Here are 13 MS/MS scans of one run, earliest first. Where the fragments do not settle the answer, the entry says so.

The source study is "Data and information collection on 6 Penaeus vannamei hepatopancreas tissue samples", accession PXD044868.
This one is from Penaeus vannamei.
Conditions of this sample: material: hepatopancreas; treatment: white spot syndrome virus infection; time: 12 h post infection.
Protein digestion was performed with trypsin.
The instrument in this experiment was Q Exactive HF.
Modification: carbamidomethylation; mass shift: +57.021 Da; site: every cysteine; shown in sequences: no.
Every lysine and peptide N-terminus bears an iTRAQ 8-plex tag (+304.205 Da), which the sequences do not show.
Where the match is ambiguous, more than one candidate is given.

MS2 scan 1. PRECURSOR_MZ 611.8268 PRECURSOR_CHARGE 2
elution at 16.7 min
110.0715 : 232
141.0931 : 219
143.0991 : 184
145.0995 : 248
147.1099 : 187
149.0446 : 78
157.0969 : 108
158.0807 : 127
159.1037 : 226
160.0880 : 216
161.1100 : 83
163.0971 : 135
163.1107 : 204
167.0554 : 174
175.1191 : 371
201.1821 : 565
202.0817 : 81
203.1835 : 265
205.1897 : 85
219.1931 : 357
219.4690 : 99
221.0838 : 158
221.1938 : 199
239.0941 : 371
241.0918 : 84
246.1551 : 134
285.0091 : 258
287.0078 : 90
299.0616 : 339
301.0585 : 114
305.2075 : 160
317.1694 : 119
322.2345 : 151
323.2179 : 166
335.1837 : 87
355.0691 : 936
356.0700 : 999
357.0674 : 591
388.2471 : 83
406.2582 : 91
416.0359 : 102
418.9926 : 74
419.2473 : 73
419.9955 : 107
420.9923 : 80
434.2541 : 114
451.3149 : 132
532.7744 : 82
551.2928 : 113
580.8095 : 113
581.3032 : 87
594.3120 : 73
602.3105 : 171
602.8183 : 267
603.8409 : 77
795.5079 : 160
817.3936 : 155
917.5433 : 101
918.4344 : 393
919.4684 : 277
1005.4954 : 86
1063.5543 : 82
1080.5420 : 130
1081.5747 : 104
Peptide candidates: unassigned

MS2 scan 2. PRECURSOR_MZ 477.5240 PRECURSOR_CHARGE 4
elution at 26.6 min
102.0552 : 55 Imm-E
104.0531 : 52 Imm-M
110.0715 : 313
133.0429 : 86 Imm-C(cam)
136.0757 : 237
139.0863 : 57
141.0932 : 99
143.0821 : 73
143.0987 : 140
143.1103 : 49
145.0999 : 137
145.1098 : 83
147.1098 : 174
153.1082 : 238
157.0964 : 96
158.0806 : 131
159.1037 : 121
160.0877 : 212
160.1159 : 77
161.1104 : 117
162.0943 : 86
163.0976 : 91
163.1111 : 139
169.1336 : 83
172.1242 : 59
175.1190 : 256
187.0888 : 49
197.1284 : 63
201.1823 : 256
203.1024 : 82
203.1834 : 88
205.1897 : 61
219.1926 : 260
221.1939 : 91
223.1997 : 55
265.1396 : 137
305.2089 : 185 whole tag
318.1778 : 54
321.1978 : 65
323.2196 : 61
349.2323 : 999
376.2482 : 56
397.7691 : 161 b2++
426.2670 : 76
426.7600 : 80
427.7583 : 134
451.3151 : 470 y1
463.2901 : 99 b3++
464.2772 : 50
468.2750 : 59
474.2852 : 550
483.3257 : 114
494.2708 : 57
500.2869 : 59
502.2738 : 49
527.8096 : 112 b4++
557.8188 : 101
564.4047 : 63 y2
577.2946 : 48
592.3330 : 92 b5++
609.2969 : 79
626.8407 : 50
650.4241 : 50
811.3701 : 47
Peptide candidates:
#1 GKMEECLK (confidence 0.85)
Source protein: Golgi apparatus protein 1 (C7M84_014284, A0A423STU4)
Order not shown by the fragments: G1-K2

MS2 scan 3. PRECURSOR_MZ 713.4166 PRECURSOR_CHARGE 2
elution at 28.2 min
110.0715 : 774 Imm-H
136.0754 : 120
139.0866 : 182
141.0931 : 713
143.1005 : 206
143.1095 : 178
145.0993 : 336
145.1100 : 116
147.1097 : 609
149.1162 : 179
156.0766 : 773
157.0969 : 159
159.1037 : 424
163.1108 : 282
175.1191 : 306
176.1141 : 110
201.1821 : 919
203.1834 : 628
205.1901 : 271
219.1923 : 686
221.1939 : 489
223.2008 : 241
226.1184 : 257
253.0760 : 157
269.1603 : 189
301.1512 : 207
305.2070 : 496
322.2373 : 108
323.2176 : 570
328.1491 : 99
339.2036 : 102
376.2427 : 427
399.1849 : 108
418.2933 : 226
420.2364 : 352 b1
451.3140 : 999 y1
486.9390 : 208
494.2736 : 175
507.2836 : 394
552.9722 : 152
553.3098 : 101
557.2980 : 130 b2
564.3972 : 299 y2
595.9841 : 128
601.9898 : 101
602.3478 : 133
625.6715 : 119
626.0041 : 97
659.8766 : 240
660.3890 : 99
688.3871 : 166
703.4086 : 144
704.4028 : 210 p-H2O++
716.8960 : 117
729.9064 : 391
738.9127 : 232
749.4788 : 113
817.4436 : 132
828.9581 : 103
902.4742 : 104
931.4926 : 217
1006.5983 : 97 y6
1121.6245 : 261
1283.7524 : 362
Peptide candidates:
#1 DHFASLK (confidence 0.45)

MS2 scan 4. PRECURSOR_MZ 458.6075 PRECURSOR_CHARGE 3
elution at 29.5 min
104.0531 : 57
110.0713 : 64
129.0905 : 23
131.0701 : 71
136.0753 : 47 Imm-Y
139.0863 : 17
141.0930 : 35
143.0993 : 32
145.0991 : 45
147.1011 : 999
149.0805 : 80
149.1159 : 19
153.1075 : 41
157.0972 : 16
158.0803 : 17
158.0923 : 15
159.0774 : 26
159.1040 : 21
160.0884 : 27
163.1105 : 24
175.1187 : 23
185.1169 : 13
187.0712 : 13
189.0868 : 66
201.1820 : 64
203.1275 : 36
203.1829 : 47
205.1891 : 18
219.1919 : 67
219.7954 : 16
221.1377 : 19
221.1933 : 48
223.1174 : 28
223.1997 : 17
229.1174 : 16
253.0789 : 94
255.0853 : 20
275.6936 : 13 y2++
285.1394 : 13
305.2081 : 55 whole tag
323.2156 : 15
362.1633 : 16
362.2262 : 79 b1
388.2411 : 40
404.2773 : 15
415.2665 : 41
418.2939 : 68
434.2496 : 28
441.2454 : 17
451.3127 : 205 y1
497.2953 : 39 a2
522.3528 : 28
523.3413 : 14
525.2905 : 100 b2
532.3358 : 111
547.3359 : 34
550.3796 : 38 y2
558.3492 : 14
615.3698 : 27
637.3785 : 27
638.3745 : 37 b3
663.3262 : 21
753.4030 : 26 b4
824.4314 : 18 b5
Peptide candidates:
#1 GYLDAVK (confidence 0.55)

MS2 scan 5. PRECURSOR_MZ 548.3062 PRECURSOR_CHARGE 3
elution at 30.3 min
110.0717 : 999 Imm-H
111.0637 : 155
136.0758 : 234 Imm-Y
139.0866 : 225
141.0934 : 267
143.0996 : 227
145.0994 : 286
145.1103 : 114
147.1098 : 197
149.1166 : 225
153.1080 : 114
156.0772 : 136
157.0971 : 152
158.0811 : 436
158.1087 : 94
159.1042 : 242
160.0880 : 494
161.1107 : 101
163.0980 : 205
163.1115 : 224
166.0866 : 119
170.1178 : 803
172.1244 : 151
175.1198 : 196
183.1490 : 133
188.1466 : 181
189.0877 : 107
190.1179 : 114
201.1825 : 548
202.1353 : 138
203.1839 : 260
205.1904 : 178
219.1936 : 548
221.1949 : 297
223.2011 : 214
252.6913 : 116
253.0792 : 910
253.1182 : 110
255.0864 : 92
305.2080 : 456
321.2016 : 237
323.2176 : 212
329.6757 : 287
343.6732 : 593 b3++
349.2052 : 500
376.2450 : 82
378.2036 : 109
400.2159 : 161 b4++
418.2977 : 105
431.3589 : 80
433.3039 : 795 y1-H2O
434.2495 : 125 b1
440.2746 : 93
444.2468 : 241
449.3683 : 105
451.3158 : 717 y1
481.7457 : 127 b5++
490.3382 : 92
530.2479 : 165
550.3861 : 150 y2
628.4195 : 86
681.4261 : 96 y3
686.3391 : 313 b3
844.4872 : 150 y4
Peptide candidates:
#1 EDHIYMVK (confidence 0.80)

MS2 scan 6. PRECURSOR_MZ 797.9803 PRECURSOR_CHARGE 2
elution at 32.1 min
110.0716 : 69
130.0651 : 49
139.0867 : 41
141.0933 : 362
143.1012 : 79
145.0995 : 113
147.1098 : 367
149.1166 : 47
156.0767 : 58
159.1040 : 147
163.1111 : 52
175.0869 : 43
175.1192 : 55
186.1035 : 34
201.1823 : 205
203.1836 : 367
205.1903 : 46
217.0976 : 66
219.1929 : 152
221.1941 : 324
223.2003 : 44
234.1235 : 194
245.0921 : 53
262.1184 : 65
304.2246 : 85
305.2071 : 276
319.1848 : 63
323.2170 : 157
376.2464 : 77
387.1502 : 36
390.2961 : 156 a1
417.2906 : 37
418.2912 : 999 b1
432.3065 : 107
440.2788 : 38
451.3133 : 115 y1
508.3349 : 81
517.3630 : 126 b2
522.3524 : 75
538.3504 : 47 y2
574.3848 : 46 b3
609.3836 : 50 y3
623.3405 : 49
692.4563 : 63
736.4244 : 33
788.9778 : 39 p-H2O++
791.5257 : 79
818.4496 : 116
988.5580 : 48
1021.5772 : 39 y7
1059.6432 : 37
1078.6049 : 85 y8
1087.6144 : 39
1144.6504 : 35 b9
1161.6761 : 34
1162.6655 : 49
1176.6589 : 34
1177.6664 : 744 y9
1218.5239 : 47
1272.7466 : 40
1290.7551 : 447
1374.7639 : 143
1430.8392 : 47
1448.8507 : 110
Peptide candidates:
#1 IVGPESVASK (confidence 0.65)

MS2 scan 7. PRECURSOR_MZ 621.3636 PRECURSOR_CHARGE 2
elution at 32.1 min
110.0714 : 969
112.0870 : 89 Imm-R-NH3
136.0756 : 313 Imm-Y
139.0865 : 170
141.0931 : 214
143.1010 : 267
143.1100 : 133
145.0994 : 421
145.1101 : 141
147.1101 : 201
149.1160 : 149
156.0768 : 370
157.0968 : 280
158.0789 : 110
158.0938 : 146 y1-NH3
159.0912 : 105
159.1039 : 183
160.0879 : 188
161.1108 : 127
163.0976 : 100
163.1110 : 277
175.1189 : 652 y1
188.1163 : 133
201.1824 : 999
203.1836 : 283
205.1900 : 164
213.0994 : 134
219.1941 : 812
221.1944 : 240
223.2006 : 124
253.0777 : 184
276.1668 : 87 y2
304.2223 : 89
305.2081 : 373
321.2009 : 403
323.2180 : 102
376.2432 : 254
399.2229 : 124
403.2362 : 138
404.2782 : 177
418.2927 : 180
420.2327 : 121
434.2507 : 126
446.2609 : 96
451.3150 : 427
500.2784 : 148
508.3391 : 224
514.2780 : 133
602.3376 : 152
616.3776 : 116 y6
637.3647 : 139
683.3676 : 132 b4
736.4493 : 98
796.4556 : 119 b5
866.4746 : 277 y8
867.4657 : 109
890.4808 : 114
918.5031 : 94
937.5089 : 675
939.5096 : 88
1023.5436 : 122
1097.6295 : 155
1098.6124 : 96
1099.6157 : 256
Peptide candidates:
#1 ASYGIIGTR (confidence 0.90)
Source protein: Uncharacterized protein (C7M84_012059, A0A3R7PKR1)
Order not shown by the fragments: S2-Y3, I6-G7

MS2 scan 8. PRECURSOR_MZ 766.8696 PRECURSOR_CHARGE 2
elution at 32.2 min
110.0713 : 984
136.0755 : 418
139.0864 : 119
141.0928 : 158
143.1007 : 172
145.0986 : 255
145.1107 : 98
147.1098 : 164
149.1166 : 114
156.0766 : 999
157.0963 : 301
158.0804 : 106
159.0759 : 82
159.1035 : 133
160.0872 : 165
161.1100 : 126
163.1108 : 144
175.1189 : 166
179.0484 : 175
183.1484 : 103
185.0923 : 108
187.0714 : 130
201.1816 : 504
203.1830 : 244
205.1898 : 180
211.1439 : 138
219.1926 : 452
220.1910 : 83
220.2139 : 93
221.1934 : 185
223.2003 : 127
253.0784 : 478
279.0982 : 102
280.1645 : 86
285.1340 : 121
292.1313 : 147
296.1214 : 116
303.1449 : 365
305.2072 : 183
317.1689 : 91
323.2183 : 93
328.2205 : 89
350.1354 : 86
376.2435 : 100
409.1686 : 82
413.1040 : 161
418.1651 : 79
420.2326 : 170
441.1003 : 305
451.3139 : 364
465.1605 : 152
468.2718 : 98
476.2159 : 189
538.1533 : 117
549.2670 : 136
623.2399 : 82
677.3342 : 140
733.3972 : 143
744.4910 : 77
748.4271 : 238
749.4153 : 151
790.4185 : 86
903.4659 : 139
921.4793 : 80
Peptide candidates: none found

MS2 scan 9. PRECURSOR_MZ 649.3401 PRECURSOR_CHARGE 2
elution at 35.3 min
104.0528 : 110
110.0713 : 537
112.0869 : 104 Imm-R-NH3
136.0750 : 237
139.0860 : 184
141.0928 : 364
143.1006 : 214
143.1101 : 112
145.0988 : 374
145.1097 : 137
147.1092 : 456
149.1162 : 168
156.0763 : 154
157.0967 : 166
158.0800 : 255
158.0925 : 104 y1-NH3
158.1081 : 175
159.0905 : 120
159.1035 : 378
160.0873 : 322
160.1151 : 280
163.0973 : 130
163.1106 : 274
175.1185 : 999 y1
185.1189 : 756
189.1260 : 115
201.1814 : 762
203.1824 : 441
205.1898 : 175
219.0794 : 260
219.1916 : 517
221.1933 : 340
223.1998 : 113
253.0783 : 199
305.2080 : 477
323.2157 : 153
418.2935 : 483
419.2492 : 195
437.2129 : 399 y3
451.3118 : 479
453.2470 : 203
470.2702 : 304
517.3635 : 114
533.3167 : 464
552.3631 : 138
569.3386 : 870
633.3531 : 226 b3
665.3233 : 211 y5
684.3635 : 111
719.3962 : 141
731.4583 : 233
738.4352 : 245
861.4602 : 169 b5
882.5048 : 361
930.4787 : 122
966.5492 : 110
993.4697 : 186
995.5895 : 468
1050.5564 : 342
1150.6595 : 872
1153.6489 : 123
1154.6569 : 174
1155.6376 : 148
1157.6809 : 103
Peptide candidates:
#1 NVDIDFDR (confidence 0.65)

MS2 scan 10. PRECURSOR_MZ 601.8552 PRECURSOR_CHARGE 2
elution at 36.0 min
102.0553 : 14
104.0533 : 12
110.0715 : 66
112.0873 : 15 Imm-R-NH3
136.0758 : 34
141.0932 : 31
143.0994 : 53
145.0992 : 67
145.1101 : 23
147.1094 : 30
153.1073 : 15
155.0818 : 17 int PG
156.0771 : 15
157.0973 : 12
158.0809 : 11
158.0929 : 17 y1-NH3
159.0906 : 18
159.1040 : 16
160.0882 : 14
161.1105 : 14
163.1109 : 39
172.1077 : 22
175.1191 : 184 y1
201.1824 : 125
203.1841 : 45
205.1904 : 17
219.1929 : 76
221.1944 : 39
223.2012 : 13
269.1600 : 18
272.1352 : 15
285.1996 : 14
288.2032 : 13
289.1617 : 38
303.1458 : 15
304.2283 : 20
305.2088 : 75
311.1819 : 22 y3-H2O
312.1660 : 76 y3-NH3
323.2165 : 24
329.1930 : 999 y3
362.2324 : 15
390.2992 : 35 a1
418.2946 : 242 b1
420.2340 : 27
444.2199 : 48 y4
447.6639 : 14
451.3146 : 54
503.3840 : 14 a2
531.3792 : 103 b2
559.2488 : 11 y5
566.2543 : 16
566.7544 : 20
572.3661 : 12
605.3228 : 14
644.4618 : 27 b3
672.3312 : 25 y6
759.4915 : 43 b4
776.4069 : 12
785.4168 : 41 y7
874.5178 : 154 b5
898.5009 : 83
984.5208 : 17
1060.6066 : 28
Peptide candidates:
#1 LIIDDPGR (confidence 0.90)
Source protein: Putative kinetochore-associated protein 1-like (C7M84_006917, A0A3R7P3P5)
Order not shown by the fragments: P6-G7

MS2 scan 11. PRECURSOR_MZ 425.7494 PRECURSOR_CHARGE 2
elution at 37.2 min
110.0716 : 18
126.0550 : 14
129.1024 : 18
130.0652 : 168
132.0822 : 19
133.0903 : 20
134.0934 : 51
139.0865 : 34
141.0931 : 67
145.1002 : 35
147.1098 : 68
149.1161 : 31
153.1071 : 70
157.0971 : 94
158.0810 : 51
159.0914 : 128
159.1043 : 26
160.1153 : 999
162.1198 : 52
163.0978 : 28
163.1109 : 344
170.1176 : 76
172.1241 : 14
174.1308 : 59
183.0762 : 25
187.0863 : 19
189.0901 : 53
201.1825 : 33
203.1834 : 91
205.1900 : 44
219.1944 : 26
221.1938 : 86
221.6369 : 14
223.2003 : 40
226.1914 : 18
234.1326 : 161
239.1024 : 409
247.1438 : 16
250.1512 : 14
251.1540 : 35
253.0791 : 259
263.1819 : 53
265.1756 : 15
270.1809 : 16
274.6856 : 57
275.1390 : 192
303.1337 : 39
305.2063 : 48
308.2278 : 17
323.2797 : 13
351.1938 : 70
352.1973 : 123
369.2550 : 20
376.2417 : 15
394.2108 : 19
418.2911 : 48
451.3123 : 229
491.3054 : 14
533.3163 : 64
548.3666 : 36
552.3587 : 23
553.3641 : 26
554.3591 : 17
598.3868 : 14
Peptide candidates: unknown

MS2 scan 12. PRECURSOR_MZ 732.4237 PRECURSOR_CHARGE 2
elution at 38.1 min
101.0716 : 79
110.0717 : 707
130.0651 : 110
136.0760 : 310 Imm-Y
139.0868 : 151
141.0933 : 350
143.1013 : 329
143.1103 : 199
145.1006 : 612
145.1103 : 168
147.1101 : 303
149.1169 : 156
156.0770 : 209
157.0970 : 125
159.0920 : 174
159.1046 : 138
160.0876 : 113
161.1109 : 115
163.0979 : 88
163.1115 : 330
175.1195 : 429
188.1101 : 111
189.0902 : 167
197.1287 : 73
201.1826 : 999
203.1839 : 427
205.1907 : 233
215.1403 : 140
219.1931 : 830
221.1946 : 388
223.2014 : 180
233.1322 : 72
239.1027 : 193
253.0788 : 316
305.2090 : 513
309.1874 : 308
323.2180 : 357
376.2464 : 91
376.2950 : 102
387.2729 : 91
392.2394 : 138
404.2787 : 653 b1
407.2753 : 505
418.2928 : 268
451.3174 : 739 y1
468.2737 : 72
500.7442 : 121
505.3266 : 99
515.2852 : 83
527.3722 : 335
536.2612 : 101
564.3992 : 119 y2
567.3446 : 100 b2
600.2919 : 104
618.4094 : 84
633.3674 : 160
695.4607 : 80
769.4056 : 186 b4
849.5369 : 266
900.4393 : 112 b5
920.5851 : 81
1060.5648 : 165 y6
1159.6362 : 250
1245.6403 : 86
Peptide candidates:
#1 VYSDMLK (confidence 0.65)

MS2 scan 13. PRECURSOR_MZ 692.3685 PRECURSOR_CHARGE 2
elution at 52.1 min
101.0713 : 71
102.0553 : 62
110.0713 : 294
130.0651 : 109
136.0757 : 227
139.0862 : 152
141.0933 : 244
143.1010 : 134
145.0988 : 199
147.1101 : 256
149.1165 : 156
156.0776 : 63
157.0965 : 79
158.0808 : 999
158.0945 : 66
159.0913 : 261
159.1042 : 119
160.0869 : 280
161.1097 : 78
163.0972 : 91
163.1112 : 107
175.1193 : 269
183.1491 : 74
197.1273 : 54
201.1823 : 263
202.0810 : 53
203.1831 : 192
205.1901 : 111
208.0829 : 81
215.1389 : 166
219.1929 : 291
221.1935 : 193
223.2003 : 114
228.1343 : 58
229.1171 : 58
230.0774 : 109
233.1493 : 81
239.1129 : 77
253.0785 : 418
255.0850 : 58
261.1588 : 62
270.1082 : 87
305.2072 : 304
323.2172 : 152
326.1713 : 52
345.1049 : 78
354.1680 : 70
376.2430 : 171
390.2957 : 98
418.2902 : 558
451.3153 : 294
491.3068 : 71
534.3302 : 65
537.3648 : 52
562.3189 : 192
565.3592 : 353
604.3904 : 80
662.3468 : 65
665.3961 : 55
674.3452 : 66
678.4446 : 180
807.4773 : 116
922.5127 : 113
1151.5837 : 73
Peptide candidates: unidentified